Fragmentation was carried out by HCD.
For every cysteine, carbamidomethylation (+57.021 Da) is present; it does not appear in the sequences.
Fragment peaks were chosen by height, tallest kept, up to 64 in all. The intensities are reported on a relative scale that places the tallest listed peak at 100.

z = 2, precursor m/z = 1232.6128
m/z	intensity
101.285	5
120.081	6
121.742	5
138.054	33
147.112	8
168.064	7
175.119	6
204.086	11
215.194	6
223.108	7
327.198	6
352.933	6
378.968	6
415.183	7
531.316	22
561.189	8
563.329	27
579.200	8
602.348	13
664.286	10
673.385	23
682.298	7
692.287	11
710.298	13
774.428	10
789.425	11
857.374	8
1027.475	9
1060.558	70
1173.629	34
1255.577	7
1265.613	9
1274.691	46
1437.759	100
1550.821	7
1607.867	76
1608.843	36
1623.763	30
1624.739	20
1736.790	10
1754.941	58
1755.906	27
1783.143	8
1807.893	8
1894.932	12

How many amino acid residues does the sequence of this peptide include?
Number of residues: 24.

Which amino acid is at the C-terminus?
It is lysine (K).

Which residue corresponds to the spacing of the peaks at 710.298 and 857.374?
The difference is 147.076, which corresponds to phenylalanine (F), residue mass 147.068.

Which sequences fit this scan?
* SYSDSGLFGIYTISQATAAGDVIK, very high, 99%

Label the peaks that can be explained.
147.112 is y1, 531.316 is y5, 602.348 is y6, 673.385 is y7, 774.428 is y8, 1060.558 is y11, 1173.629 is y12, 1274.691 is y13, 1437.759 is y14, 1550.821 is y15, 1607.867 is y16, 1754.941 is y17, 710.298 is b7, 857.374 is b8, 1027.475 is b10, 579.200 is b6-H2O, 692.287 is b7-H2O, 223.108 is a2, 682.298 is a7, 120.081 is imm F